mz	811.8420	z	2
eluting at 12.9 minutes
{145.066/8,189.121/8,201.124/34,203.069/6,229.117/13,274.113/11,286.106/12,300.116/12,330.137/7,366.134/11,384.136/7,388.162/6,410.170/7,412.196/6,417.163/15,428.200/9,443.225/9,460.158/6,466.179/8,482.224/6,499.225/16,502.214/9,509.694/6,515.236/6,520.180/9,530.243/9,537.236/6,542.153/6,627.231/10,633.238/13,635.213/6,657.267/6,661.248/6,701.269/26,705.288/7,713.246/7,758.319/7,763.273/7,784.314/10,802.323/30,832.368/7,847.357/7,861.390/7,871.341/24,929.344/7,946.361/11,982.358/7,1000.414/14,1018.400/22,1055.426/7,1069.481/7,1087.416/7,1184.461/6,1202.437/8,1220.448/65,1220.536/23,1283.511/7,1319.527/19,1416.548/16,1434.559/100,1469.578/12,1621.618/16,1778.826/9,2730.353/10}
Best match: APSDQSDTSESDVDLG (prob. 85%); or PASDQSDTSESDVDLG (prob. 5%)
These differ by one swap of neighbours.
PTMs: none; Calculated monoisotopic mass: 1621.6591 Da; Bonds covered: 7 of 15; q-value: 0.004; Protein's organism: Homo sapiens; Order not fixed by the main ion series: A1-Q5, S6-D7, S9-E10, S11-D12, L15-G16
Peak assignments, taking the likeliest candidate: 189.121 y2, 499.225 b5, 701.269 b7, 802.323 b8, 1018.400 b10, 1220.448 b12, 1319.527 b13, 1434.559 b14, 784.314 b8-H2O, 871.341 b9-H2O, 1000.414 b10-H2O, 1087.416 b11-H2O, 1202.437 b12-H2O, 1416.548 b14-H2O, 201.124 int. DL-CO, 203.069 int. SD, 229.117 int. DL, 300.116 int. PSD, 417.163 int. SDVD

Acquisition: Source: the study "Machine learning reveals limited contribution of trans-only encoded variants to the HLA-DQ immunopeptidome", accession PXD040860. Sample species: Homo sapiens. Conditions of this sample: run type: fraction series; strain: IHW09031; material: HLA-homozygous B lymphoblastoid cells; medium: RPMI with 15% fetal bovine serum and sodium pyruvate; extract: HLA-DQ-bound peptides (SPVL3 antibody affinity eluate); fraction: RP-HPLC fraction 16. Digestion protocol: none (no protease). Acquired on TripleTOF 5600.